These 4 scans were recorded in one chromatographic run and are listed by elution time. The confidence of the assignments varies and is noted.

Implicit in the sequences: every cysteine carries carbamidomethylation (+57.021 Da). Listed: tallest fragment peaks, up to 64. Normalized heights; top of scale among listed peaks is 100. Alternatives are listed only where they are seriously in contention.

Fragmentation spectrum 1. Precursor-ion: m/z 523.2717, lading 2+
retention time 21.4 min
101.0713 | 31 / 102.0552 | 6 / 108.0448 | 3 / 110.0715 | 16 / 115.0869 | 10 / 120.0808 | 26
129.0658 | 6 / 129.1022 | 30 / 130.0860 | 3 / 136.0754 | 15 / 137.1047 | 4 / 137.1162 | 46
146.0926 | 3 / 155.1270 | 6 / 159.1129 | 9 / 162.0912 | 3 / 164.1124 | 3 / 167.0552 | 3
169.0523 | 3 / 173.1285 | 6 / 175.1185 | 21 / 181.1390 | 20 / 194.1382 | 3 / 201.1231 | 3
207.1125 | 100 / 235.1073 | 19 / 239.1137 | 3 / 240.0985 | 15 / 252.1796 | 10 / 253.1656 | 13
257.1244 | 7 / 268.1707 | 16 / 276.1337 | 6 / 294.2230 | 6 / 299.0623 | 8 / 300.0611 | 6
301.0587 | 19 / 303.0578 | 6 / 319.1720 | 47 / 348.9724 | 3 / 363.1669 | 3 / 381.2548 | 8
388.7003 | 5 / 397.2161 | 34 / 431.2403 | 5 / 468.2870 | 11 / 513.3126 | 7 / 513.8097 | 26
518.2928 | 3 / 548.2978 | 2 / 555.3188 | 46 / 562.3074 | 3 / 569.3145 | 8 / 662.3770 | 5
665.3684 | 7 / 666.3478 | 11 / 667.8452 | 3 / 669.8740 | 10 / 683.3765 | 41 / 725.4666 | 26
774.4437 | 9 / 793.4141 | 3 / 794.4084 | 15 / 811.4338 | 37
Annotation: y7 at 811.4338, b2 at 235.1073, y1-H2O at 129.1022, y1-NH3 at 130.0860, y7-H2O at 793.4141, y7-NH3 at 794.4084, y7-H2O²⁺ at 397.2161, a2 at 207.1125, Imm-Q at 101.0713, Imm-F at 120.0808, Imm-Y at 136.0754
Peptide call: YAKQSSFSK
Posterior probability: 25%
Precursor neutral mass: 1044.529 Da

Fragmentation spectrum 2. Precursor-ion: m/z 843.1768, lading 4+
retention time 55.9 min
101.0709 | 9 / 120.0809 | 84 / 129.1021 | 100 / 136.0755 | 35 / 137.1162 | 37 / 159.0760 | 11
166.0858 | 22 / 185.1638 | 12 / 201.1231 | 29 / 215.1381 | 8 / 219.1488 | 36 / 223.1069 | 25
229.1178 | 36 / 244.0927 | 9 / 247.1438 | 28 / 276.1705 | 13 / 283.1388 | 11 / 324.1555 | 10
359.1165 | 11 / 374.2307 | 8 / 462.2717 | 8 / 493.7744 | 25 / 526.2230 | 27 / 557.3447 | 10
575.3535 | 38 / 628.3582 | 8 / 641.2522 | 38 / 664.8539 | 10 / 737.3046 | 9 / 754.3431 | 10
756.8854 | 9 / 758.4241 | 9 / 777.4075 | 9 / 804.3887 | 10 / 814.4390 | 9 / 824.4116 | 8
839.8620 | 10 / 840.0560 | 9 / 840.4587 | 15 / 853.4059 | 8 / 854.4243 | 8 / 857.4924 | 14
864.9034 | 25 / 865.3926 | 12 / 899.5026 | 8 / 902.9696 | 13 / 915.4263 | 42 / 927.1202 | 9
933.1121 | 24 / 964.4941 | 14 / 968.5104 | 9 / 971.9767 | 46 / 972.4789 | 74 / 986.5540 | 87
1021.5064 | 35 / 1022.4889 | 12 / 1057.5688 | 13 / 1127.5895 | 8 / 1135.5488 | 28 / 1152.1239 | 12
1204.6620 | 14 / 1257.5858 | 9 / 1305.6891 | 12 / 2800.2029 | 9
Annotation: y1 at 166.0858, y2 at 223.1069, y3 at 324.1555, y15²⁺ at 864.9034, y16²⁺ at 915.4263, y17²⁺ at 971.9767, y18²⁺ at 1021.5064, y20²⁺ at 1135.5488, b2 at 247.1438, b4 at 462.2717, b5 at 575.3535, b8 at 857.4924, b12²⁺ at 664.8539, b5-H2O at 557.3447, b8-NH3 at 840.4587, a2 at 219.1488, internal PGQ at 283.1388, internal NED at 359.1165, internal PGQNE at 526.2230, internal PGQNED at 641.2522, Imm-Q at 101.0709, Imm-F at 120.0809, Imm-Y at 136.0755, y17²⁺ M+1 at 972.4789
Peptide call: VFKSLPGQNEDLVLTGYQVDKNKDDELTGF
Posterior probability: 90%
PTMs: none | Molecular formula: C150H233N37O51 | Protein: Cystatin-A (CSTA, P01040) | Position in protein: 69-98 | Taxon: Homo sapiens | Precursor neutral mass: 3368.678 Da | Residues the ladder does not order: V1-F2, K3-S4, P6-Q8, N9-E10, D11-L12, G16-L27

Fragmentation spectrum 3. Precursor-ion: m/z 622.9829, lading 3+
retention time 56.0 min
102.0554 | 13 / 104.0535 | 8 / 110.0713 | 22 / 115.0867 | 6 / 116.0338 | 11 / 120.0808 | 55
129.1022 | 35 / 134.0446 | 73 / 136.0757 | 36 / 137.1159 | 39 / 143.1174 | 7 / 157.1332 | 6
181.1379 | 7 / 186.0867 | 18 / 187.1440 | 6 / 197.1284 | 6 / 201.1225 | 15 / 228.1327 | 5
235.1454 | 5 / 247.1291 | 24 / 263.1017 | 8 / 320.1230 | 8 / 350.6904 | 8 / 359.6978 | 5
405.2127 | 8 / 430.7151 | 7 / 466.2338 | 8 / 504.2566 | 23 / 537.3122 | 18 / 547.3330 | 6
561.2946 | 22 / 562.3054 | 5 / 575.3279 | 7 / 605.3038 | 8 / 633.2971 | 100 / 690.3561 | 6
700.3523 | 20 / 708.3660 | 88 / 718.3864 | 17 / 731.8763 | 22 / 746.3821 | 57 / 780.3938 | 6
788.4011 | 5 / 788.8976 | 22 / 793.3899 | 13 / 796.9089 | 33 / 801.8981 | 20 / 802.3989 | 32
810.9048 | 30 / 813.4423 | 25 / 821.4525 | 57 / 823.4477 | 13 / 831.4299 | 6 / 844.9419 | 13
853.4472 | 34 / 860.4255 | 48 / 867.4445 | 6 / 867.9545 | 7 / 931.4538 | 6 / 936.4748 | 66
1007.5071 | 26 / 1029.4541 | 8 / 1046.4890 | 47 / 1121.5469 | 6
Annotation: y1 at 134.0446, y2 at 247.1291, y5 at 561.2946, y6 at 708.3660, y7 at 821.4525, y8 at 936.4748, y9 at 1007.5071, y10 at 1121.5469, b4 at 504.2566, b5 at 633.2971, b6 at 746.3821, b7 at 860.4255, b7²⁺ at 430.7151, b8 at 931.4538, b8²⁺ at 466.2338, b9 at 1046.4890, b12²⁺ at 731.8763, b14²⁺ at 810.9048, b15²⁺ at 867.4445, y1-H2O at 116.0338, y6-H2O at 690.3561, b9-NH3 at 1029.4541, b14-H2O²⁺ at 801.8981, b14-NH3²⁺ at 802.3989, a5 at 605.3038, a6 at 718.3864, internal NA at 186.0867, internal LN at 228.1327, Imm-E at 102.0554, Imm-F at 120.0808
Peptide call: ARFEELNADLFRGTLD
Posterior probability: 99%
PTMs: none | Molecular formula: C82H127N23O27 | Protein: Heat shock cognate 71 kDa protein (HSPA8, P11142) | Position in protein: 300-315 | Taxon: Homo sapiens | Precursor neutral mass: 1865.927 Da | Residues the ladder does not order: A1-E4, G13-T14

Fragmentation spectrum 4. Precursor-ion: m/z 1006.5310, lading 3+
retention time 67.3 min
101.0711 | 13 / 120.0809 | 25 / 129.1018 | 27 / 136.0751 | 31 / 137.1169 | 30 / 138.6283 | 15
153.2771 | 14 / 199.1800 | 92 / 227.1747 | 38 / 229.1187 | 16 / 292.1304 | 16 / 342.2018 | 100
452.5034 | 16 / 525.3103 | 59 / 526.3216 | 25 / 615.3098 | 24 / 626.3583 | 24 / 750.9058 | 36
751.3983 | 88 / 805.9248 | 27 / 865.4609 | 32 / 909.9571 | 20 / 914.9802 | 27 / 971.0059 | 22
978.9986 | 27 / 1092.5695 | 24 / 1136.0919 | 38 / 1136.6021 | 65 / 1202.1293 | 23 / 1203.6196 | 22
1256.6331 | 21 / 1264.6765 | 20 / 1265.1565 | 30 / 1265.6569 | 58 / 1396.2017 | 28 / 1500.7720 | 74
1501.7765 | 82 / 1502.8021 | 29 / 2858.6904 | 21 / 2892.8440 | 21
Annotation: y5 at 525.3103, y6 at 626.3583, y11 at 1203.6196, y14 at 1500.7720, y14²⁺ at 750.9058, y16²⁺ at 865.4609, y17²⁺ at 914.9802, y21²⁺ at 1136.6021, y24²⁺ at 1265.1565, y26²⁺ at 1396.2017, b2 at 227.1747, b3 at 342.2018, y15-H2O²⁺ at 805.9248, y24-NH3²⁺ at 1256.6331, b6-H2O at 615.3098, a2 at 199.1800, internal LD at 229.1187, internal FGS at 292.1304, Imm-Q at 101.0711, Imm-F at 120.0809, y24²⁺ M+1 at 1265.6569, y14 M+1 at 1501.7765
Peptide call: LLDFGSLSN[Deamidated]LQVTQPTVGMNFKTPRGPV
Posterior probability: 45%
Alternatives: LLDFGSLSNLQ[Deamidated]VTQPTVGMNFKTPRGPV (40%)
The peaks do not settle the modification site.
Protein: Small ribosomal subunit protein eS17 (RPS17, P08708) | Position in protein: 108-135 | Taxon: Homo sapiens | Precursor neutral mass: 3016.571 Da

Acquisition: Taxonomy: Homo sapiens. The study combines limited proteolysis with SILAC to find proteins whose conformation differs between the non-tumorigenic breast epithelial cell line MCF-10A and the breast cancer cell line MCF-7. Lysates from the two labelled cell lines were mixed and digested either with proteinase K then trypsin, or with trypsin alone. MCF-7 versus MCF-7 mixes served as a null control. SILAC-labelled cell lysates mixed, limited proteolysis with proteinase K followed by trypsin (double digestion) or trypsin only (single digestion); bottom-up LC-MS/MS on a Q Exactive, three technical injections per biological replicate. Recorded for this sample: material: cell lysate; method: SILAC, Q Exactive; silac pair: MCF-10A vs MCF-7. How were the ions fragmented? By HCD.